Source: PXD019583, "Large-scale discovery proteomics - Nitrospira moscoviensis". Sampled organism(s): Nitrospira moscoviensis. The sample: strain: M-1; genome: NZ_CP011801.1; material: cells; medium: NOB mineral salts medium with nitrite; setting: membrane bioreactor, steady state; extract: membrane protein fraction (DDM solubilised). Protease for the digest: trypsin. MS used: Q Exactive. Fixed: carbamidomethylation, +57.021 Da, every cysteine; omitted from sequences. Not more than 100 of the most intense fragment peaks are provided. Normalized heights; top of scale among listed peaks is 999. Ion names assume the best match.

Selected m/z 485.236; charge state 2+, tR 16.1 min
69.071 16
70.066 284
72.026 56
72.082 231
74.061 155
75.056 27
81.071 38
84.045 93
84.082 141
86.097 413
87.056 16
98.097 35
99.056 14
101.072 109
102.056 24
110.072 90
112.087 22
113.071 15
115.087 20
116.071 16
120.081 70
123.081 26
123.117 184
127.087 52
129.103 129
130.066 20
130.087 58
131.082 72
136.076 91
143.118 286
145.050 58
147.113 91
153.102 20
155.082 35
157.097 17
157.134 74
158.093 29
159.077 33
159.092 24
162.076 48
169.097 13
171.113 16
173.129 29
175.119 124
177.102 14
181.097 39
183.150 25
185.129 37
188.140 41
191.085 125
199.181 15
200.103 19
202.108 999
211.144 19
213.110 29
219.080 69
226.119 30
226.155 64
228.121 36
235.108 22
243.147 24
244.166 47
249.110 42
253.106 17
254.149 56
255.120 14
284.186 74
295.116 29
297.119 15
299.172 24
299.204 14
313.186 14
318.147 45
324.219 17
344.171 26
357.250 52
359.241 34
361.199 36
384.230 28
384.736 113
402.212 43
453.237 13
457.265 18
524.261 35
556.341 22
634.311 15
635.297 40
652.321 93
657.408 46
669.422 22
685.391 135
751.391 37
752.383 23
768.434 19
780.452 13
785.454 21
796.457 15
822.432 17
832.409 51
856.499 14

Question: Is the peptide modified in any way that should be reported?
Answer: Yes. Modification entry: oxidation on M1.

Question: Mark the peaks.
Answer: 72.082 = immonium V; 84.045 = immonium Q-NH3; 101.072 = immonium Q; 112.087 = immonium R-NH3; 136.076 = immonium Y; 155.082 = b2-CH4SO; 158.093 = y1-NH3; 159.092 = immonium W; 175.119 = y1; 191.085 = a2; 219.080 = b2; 254.149 = b3-CH4SO; 318.147 = b3; 344.171 = y2-NH3; 361.199 = y2; 453.237 = parent-CH4SO++; 524.261 = y3; 634.311 = y4-H2O; 635.297 = y4-NH3; 652.321 = y4; 751.391 = y5; 822.432 = y6

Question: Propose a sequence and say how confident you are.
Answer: M(ox)AVQYWR, almost certain

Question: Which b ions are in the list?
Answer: b2 and b3.

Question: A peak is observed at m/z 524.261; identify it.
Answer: At m/z 524.261: y3, corresponding to the last 3 residues (YWR), charge 1+.

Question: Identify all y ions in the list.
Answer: y1, y2, y3, y4, y5 and y6.

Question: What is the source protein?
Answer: Adenosylmethionine-8-amino-7-oxononanoate aminotransferase (bioA, A0A0K2GFS8), residues 129 to 135.